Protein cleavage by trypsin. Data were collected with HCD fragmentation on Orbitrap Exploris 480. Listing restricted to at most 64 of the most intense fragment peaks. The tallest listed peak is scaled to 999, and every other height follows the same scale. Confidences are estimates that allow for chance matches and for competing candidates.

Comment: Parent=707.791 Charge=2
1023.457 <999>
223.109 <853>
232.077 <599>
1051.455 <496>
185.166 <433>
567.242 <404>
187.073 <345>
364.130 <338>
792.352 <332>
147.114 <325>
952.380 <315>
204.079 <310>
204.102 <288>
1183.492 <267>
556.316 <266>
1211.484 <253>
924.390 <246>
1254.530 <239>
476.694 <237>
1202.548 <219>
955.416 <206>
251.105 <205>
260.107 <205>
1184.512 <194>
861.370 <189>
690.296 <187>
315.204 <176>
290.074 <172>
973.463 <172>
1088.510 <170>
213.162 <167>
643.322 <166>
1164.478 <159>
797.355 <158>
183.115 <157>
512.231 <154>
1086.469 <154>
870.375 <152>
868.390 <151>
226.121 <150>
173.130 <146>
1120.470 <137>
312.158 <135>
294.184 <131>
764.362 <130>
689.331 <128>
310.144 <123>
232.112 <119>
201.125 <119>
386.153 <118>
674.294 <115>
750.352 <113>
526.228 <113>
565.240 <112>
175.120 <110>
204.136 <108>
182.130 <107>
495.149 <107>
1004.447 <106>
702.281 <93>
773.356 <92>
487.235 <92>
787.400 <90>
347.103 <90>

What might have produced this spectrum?
SYC(cam)RPQC(cam)VC(cam)AN - 99%

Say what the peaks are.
{"y2-NH3": 187.073, "y2": 204.102, "a2": 223.109, "b2": 251.105, "y3-NH3": 347.103, "y3": 364.130, "internal PQC(cam)": 386.153, "b7^2": 476.694, "b8^2": 526.228, "b4": 567.242, "b6": 792.352, "a7": 924.390, "b7": 952.380, "y8": 1004.447, "a8": 1023.457, "b8": 1051.455, "y9": 1164.478, "a9": 1183.492, "b9": 1211.484}

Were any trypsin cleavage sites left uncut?
None present.

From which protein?
EGF-like domain-containing protein (A0A8R2QUI5), residues 1622 to 1632 (other genes whose proteins hold it: 4).